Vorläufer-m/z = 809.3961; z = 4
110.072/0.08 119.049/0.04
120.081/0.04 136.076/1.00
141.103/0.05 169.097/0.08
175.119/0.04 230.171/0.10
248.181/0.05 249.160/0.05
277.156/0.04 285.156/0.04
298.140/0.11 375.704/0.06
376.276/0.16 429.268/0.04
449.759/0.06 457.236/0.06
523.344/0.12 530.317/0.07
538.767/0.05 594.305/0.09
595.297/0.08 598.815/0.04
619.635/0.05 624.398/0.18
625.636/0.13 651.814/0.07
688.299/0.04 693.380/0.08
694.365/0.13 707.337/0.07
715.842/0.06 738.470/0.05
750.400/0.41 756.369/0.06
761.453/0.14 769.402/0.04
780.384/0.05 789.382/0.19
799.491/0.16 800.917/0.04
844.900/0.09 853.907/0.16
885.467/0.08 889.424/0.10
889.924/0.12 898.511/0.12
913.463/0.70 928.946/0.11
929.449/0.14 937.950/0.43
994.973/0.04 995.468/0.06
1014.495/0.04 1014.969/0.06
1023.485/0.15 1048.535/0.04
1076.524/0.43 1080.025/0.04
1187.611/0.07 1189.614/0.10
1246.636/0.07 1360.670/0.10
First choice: (+229.16)-QATYGYYLGNPAEFQDSSDHHTFK(+229.16)
Match probability: 0.99
Other contenders: none found
Molecular formula: C141[13C]8H210N34[15N]2O45
Theoretical neutral mass: 3233.5460 Da
Explained intensity: 87%
Cleavages seen: 20 of 23
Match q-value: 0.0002
Measured neutral mass: 3233.555 Da
Fragment assignments: {"imm Y": 136.08, "b6": 913.46, "y14++": 937.95, "b7": 1076.52, "b5": 750.40, "y11++": 789.38, "y3": 624.40, "y12++": 853.91, "y1": 376.28, "y16++": 1023.49, "y14-H2O++ isotope": 929.45, "y4": 761.45, "y14+++": 625.64, "y13++ isotope": 889.92, "y2": 523.34, "y5": 898.51, "internal-PAE": 298.14, "y14-H2O++": 928.95, "b10": 1360.67, "cleaved tag": 230.17, "y13++": 889.42, "b8": 1189.61, "y8++": 594.31, "y12-H2O++": 844.90, "b4": 693.38, "internal-PA": 169.10, "a6": 885.47, "imm H": 110.07, "y8": 1187.61, "b3": 530.32, "b9": 1246.64, "y9++": 651.81, "y10-NH3++": 707.34, "y16-NH3++": 1014.97, "y5++": 449.76, "y10++": 715.84, "y15++ isotope": 995.47, "internal-PA-CO": 141.10, "internal-YL-CO": 249.16, "y11-H2O++": 780.38, "internal-YL": 277.16, "b2": 429.27, "imm F": 120.08, "a7": 1048.54, "internal-LGN": 285.16, "y15++": 994.97, "y17++": 1080.03, "internal-PAEFQD": 688.30}

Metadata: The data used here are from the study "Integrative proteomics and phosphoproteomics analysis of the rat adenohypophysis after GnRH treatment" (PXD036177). Organism of origin: Rattus norvegicus. Sample conditions: material: adenohypophysis; multiplexed conditions: negative control and GnRH (gonadorelin) treated. Protein cleavage by trypsin. MS2 spectra: HCD, acquired on Q Exactive HF.